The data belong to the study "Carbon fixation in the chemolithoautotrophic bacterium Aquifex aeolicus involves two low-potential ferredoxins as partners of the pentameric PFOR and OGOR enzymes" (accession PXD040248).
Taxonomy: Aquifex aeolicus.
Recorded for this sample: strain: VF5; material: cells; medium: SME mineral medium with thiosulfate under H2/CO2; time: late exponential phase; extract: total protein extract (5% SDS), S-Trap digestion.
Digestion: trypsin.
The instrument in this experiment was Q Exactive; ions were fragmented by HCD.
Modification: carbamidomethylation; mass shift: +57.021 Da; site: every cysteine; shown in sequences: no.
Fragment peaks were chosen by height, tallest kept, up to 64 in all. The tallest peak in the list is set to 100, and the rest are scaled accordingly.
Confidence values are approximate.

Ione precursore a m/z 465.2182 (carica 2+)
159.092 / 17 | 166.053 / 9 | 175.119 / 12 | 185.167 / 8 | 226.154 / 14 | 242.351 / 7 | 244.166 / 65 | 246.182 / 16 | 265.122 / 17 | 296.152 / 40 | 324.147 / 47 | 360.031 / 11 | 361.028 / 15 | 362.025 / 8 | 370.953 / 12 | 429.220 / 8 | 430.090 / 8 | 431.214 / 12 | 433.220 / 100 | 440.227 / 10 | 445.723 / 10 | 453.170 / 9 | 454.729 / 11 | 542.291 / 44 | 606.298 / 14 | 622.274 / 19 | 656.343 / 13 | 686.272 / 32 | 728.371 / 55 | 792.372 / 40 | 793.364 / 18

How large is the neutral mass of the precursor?
In daltons, 928.422, from (m/z − 1.00728) × 2.

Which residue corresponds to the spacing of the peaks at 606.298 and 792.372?
gap=186.074; residue=tryptophan (W); residue mass=186.079

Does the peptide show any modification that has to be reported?
Yes. Present: oxidation on M3.

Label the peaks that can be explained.
y2 +PK = 244.17, y5 +M[+15.9949]TN = 606.30, y6 +W = 792.37, b2 +HW = 324.15, b5 +M[+15.9949]TN = 686.27, y2-H2O = 226.15, y5-CH4SO = 542.29, y6-CH4SO = 728.37, b3-H2O = 453.17, b5-CH4SO = 622.27, a2 = 296.15, p-CH4SO++ = 433.22, W immonium = 159.09

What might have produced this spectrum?
HWM[+15.9949]TNPK
P(correct): 0.99

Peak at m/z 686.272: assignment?
The peak at m/z 686.272 belongs to b5, i.e. the first 5 residues (HWMTN), charge 1+.